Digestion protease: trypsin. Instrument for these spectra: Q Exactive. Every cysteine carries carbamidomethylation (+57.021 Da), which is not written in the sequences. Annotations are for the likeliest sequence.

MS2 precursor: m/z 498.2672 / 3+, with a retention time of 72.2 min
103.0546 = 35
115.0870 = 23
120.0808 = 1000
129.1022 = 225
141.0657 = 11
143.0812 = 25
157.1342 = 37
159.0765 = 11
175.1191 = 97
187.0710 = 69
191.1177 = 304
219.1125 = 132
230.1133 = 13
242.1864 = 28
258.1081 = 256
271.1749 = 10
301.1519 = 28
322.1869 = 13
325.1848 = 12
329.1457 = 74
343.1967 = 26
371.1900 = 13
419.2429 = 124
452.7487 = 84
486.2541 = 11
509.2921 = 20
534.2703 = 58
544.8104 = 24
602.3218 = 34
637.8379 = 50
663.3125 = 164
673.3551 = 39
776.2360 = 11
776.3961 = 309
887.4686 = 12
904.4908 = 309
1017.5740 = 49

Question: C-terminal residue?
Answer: The residue is arginine (R).

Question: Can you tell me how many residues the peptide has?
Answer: Residues: 13.

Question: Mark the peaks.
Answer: 175.12 = y1+ | 419.24 = y3+ | 534.27 = y4+ | 663.31 = y5+ | 776.40 = y6+ | 904.49 = y7+ | 452.75 = y7++ | 1017.57 = y8+ | 509.29 = y8++ | 544.81 = y9++ | 602.32 = y10++ | 637.84 = y11++ | 673.36 = y12++ | 219.11 = b2+ | 271.17 = y2-NH3+ | 887.47 = y7-NH3+ | 191.12 = a2+ | 115.09 = int(AA-CO) | 143.08 = int(AA) | 159.08 = int(AD-CO) | 187.07 = int(AD) | 242.19 = int(IK) | 258.11 = int(AAD) | 329.15 = int(AADA) | 371.19 = int(ADAI) | 486.25 = int(KLED) | 120.08 = immonium F

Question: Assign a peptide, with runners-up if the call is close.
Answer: FAADAIKLEDMLR
Posterior probability: 99%

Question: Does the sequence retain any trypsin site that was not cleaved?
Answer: Uncut after K7; total 1.

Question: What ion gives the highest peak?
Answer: Assignment for m/z 120.0808: immonium F, i.e. the immonium ion of phenylalanine.

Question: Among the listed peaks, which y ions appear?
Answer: y1, y3, y4, y5, y6, y7, y8, y9, y10, y11 and y12.